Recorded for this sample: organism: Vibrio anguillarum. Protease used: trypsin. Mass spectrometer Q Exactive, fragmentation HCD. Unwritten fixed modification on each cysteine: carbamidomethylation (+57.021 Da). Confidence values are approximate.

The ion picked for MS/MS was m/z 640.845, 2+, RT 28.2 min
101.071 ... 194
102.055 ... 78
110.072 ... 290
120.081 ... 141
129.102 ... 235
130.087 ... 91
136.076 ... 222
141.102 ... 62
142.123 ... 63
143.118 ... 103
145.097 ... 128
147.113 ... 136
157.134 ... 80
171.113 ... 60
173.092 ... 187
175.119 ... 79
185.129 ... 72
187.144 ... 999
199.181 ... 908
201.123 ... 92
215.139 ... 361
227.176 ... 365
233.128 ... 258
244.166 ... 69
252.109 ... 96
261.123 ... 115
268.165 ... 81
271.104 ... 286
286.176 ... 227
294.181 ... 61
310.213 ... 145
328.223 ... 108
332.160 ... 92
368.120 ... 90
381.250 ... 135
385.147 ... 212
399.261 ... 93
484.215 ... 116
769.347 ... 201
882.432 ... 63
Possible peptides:
* LITAIGEVVNHD: 0.99
Mods: none
Formula: C56H93N15O19
Explained intensity: 74%
Measured neutral mass: 1279.675 Da
Termini: one end was not made by the enzyme
Peak assignments: 187.14: int(IT-CO), 199.18: a2, 227.18: b2, 215.14: int(IT), 110.07: imm. H, 271.10: y2, 286.18: int(ITA), 385.15: y3, 769.35: y7, 173.09: int(TA), 310.21: b3-H2O, 381.25: b4-H2O, 145.10: int(TA-CO), 484.22: y4, 328.22: b3, 143.12: int(IG-CO), 252.11: int(NH), 399.26: b4, 368.12: y3-NH3, 268.17: int(ITA-H2O), 157.13: int(AI-CO), 102.06: imm. E, 185.13: int(AI), 882.43: y8, 171.11: int(IG)